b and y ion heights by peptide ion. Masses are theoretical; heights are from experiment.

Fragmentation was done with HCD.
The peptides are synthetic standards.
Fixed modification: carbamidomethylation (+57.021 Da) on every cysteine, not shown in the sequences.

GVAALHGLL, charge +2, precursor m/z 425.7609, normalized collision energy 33
  132.102 34.0 <y1>
  157.097 100.0 <b2>
  228.134 30.0 <b3>
  245.186 2.0 <y2>
  299.171 4.0 <b4>
  302.207 2.0 <y3>
  412.255 2.0 <b5>
  439.266 100.0 <y4>
  549.314 3.0 <b6>
  552.350 27.0 <y5>
  606.336 11.0 <b7>
  623.388 28.0 <y6>
  694.425 90.0 <y7>
  719.420 9.0 <b8>

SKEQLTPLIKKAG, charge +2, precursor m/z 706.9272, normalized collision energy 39
  147.076 10.0 <y2>
  216.134 96.0 <b2>
  275.171 100.0 <y3>
  345.177 71.0 <b3>
  403.266 82.0 <y4>
  473.235 16.0 <b4>
  516.350 14.0 <y5>
  586.320 9.0 <b5>
  687.367 20.0 <b6>
  726.487 39.0 <y7>
  827.535 17.0 <y8>
  897.504 11.0 <b8>
  1010.588 7.0 <b9>
  1068.678 7.0 <y10>
  1197.720 10.0 <y11>

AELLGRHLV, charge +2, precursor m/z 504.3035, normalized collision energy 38
  118.086 2.0 <y1>
  201.087 100.0 <b2>
  231.170 8.0 <y2>
  314.171 17.0 <b3>
  347.722 6.0 <y6²⁺>
  368.229 15.0 <y3>
  389.222 4.0 <b7²⁺>
  404.264 5.0 <y7²⁺>
  524.330 5.0 <y4>
  581.352 89.0 <y5>
  640.378 24.0 <b6>
  694.436 97.0 <y6>
  777.437 19.0 <b7>
  807.520 59.0 <y7>
  936.562 5.0 <y8>

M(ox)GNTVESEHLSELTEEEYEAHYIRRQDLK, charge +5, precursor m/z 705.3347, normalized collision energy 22
  205.064 50.0 <b2>
  260.197 75.0 <y2>
  531.283 25.0 <y12³⁺>
  650.368 25.0 <y10²⁺>
  665.783 50.0 <b12²⁺>
  714.889 50.0 <y11²⁺>
  722.325 50.0 <b13²⁺>
  796.421 100.0 <y12²⁺>
  860.942 50.0 <y13²⁺>
  925.463 50.0 <y14²⁺>
  989.984 25.0 <y15²⁺>

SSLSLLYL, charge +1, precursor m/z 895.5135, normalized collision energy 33
  175.071 25.6 <b2>
  288.155 51.3 <b3>
  295.165 61.5 <y2>
  375.187 84.6 <b4>
  488.271 100.0 <b5>
  601.356 43.6 <b6>
  764.419 10.3 <b7>

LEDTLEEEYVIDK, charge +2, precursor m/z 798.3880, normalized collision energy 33
  147.113 21.0 <y1>
  243.134 100.0 <b2>
  262.140 60.0 <y2>
  358.161 45.0 <b3>
  375.224 64.0 <y3>
  459.209 38.0 <b4>
  474.292 40.0 <y4>
  572.293 6.0 <b5>
  637.356 35.0 <y5>
  701.335 3.0 <b6>
  766.398 26.0 <y6>
  830.378 2.0 <b7>
  895.441 43.0 <y7>
  959.420 3.0 <b8>
  1024.483 75.0 <y8>
  1137.567 33.0 <y9>
  1238.615 17.0 <y10>
  1353.642 40.0 <y11>
  1482.685 6.0 <y12>

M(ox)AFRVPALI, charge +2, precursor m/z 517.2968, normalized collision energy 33
  132.102 47.0 <y1>
  219.080 5.0 <b2>
  245.186 28.0 <y2>
  311.163 12.0 <b5²⁺>
  359.689 8.0 <b6²⁺>
  395.207 32.0 <b7²⁺>
  413.276 7.0 <y4>
  451.749 4.0 <b8²⁺>
  522.249 5.0 <b4>
  621.318 18.0 <b5>
  668.445 4.0 <y6>
  789.408 100.0 <b7>
  815.514 12.0 <y7>
  886.551 4.0 <y8>
  902.492 42.0 <b8>

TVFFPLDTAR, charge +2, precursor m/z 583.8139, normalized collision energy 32
  175.119 6.0 <y1>
  201.123 41.0 <b2>
  336.687 26.0 <y6²⁺>
  347.204 15.0 <y3>
  348.192 17.0 <b3>
  410.222 4.0 <y7²⁺>
  462.231 7.0 <y4>
  575.315 7.0 <y5>
  672.367 100.0 <y6>
  819.436 32.0 <y7>
  820.424 9.0 <b7>
  966.504 67.0 <y8>

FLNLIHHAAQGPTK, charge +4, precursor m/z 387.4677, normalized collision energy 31
  147.113 51.0 <y1>
  173.110 25.0 <y3²⁺>
  201.621 11.0 <y4²⁺>
  248.160 43.0 <y2>
  261.160 49.0 <b2>
  292.501 3.0 <b7³⁺>
  339.859 2.0 <b9³⁺>
  345.213 56.0 <y3>
  375.203 61.0 <b3>
  402.235 100.0 <y4>
  405.217 39.0 <y8²⁺>
  438.248 31.0 <b7²⁺>
  473.746 82.0 <y9²⁺>
  488.287 14.0 <b4>
  509.285 15.0 <b9²⁺>
  530.293 49.0 <y5>
  586.830 22.0 <y11²⁺>
  601.330 30.0 <y6>
  643.852 36.0 <y12²⁺>
  672.367 43.0 <y7>
  738.430 11.0 <b6>
  809.426 52.0 <y8>
  875.489 7.0 <b7>
  946.485 15.0 <y9>
  1059.569 2.0 <y10>

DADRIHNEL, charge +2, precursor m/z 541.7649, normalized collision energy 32
  132.102 5.0 <y1>
  187.071 7.0 <b2>
  302.098 2.0 <b3>
  354.675 54.0 <b6²⁺>
  375.187 4.0 <y3>
  391.219 4.0 <y6²⁺>
  411.696 100.0 <b7²⁺>
  458.199 31.0 <b4>
  476.218 72.0 <b8²⁺>
  484.251 9.0 <y8²⁺>
  512.246 11.0 <y4>
  571.283 29.0 <b5>
  625.330 1.0 <y5>
  708.342 70.0 <b6>
  781.432 2.0 <y6>
  822.385 15.0 <b7>
  896.458 8.0 <y7>
  951.428 3.0 <b8>

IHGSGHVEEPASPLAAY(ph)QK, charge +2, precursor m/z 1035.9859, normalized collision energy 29
  275.171 12.0 <y2>
  518.201 39.0 <y3>
  589.238 22.0 <y4>
  660.275 43.0 <y5>
  688.353 36.0 <b7>
  817.395 44.0 <b8>
  870.412 67.0 <y7>
  910.914 98.0 <y17²⁺>
  946.438 100.0 <b9>
  957.444 38.0 <y8>
  962.933 15.0 <b18²⁺>
  979.444 70.0 <y18²⁺>
  1114.528 18.0 <b11>
  1125.534 90.0 <y10>
  1201.560 22.0 <b12>
  1411.696 39.0 <b14>
  1482.688 39.0 <y13>
  1553.771 15.0 <b16>

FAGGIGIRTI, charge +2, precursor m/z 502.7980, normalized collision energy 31
  132.102 2.0 <y1>
  219.113 22.0 <b2>
  276.134 4.0 <b3>
  333.156 8.0 <b4>
  389.251 5.0 <y3>
  502.335 7.0 <y4>
  559.356 55.0 <y5>
  672.440 9.0 <y6>
  729.462 13.0 <y7>
  786.483 100.0 <y8>
  857.520 30.0 <y9>

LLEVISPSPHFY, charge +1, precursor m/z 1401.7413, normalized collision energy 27
  455.286 12.0 <b4>
  563.261 65.0 <y4>
  747.346 100.0 <y6>
  834.378 72.0 <y7>
  839.487 8.0 <b8>
  947.462 19.0 <y8>
  1046.531 17.0 <y9>
  1073.599 45.0 <b10>
  1175.573 9.0 <y10>
  1220.667 58.0 <b11>